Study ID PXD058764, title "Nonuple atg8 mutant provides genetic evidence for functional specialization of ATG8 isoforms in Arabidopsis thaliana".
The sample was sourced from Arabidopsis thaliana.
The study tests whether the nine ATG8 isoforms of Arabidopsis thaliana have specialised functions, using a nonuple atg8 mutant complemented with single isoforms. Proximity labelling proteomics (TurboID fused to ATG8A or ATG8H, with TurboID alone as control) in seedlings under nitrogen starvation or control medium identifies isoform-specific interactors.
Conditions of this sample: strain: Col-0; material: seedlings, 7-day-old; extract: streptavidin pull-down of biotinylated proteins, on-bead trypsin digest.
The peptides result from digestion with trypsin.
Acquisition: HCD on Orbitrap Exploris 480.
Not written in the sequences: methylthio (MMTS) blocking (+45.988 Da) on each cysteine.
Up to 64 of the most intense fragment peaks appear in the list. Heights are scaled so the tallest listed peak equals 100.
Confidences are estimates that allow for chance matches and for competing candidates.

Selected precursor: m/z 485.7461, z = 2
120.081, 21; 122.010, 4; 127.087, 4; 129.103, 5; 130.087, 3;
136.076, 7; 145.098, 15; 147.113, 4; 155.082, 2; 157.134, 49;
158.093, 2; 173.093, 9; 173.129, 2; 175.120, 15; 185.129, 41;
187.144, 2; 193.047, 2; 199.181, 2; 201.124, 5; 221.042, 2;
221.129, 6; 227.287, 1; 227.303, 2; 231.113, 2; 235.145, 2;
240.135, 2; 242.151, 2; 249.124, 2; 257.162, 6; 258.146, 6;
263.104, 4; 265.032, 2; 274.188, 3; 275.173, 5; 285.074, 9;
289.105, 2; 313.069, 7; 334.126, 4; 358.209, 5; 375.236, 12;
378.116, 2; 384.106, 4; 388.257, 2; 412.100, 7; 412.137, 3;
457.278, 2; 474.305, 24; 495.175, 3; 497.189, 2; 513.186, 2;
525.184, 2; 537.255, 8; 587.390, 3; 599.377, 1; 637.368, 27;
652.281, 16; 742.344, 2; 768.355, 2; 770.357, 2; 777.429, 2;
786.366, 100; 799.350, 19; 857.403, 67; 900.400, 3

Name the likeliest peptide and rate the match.
  IACYVTVR 99%

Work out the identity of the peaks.
y6 = 786.366, y7 = 857.403, a2 = 157.134, b2 = 185.129, y5 = 637.368, y4 = 474.305, y1 = 175.120, y3 = 375.236, int CY-CO = 285.074, immonium Y = 136.076, int CY = 313.069, y2-NH3 = 257.162, y3-NH3 = 358.209, int VT = 201.124, b3 = 334.126, int ACY = 384.106, y2 = 274.188, int CYV = 412.137, y1-NH3 = 158.093, int VT-CO = 173.129, b4 = 497.189, int CYVT = 513.186, int AC-CO = 193.047, y4-NH3 = 457.278, y6-H2O = 768.355, int AC = 221.042

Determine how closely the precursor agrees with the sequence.
+0.1 ppm, based on a calculated m/z of 485.7461.

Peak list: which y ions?
y1, y2, y3, y4, y5, y6 and y7.